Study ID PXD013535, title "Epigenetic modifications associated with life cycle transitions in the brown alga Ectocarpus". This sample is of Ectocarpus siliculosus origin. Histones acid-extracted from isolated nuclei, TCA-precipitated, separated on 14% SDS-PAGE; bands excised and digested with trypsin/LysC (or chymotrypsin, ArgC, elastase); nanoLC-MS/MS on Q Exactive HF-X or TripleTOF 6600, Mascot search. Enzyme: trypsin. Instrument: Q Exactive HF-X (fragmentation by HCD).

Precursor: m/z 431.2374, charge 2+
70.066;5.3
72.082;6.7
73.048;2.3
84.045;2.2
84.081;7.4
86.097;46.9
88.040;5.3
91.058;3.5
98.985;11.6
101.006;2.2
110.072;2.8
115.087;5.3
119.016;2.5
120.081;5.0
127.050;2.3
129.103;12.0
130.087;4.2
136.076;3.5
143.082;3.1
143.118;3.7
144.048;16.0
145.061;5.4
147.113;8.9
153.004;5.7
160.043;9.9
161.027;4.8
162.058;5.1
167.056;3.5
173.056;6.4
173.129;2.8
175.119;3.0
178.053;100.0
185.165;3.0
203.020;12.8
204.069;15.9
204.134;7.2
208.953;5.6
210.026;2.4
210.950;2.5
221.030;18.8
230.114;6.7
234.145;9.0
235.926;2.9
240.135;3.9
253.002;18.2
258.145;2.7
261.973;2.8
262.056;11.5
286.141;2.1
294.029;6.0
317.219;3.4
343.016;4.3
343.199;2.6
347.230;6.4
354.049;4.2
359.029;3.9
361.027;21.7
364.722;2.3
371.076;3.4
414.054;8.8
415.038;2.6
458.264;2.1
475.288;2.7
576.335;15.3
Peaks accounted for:
* 147.113 = y1
* 234.145 = y2
* 347.230 = y3
* 475.288 = y4
* 576.335 = y5
* 173.056 = b2
* 286.141 = b3
* 129.103 = y1-H2O
* 130.087 = y1-NH3
* 458.264 = y4-NH3
* 364.722 = y7-H2O++
* 88.040 = a1
* 145.061 = a2
* 258.145 = a3
* 343.199 = internal LTQ
* 84.045 = immonium Q-NH3
* 84.081 = immonium K-NH3
* 86.097 = immonium L/I
Proposed sequence: DGLTQLSK, probability 99%
PTMs: none
Formula: C36H64N10O14
Monoisotopic mass: 860.4603 Da
Precursor mass error: -0.1 ppm
Cleavages seen: 6 of 7
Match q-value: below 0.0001
Source protein: HIT domain-containing protein (Esi_0030_0182, D8LKN0)
Residues: 137-144
Organism: Ectocarpus siliculosus
Measured neutral mass: 860.460 Da